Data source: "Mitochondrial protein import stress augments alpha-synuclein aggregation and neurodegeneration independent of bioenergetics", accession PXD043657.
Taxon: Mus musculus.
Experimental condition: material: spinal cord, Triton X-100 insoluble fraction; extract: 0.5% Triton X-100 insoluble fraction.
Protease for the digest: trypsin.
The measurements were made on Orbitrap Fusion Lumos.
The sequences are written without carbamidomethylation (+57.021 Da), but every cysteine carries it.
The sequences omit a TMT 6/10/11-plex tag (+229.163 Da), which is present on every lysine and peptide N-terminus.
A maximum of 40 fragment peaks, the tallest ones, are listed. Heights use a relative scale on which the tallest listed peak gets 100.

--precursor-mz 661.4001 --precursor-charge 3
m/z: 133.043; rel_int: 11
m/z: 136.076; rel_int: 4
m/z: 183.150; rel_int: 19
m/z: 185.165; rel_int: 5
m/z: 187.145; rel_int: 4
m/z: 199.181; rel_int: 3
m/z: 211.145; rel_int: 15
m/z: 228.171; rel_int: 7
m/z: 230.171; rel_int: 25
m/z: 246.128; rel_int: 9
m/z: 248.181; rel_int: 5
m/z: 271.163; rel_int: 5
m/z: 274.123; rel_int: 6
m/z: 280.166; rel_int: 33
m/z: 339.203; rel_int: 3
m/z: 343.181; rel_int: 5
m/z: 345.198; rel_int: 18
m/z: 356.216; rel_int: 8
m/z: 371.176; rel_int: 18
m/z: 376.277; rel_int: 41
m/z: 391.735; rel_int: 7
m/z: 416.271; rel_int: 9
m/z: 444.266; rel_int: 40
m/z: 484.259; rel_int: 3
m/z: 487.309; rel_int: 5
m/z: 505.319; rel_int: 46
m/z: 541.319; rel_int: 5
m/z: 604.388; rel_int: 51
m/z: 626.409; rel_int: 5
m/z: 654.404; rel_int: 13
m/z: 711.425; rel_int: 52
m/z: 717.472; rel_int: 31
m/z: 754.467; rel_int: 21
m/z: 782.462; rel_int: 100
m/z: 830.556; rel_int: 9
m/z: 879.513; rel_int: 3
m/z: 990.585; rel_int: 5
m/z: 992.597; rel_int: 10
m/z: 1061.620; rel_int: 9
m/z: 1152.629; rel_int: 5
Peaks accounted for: 782.462 = b6, 711.425 = b5, 604.388 = y3, 505.319 = y2, 376.277 = y1, 444.266 = b2, 717.472 = y4, 230.171 = whole tag, 754.467 = a6, 183.150 = internal-PL-CO, 371.176 = internal-PLC, 345.198 = b1, 211.145 = internal-PL, 654.404 = b4, 133.043 = imm C(cam), 992.597 = b8, 246.128 = internal-LC-CO, 416.271 = a2, 830.556 = y5, 274.123 = internal-LC, 990.585 = y6, 487.309 = y2-H2O, 541.319 = b3, 1152.629 = b9, 626.409 = a4, 879.513 = b7, 339.203 = internal-PLGA, 484.259 = internal-PLCI
Likeliest peptide: DVPLGAPLCIIVEK (confidence 0.99)
Mods: only the fixed ones
Intensity explained: 86%
Bond coverage: 13 of 13
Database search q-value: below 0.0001
Source protein: Dihydrolipoyllysine-residue acetyltransferase component of pyruvate dehydrogenase complex, mitochondrial (Dlat, Q8BMF4)
Taxon: Mus musculus
Order taken from the database: none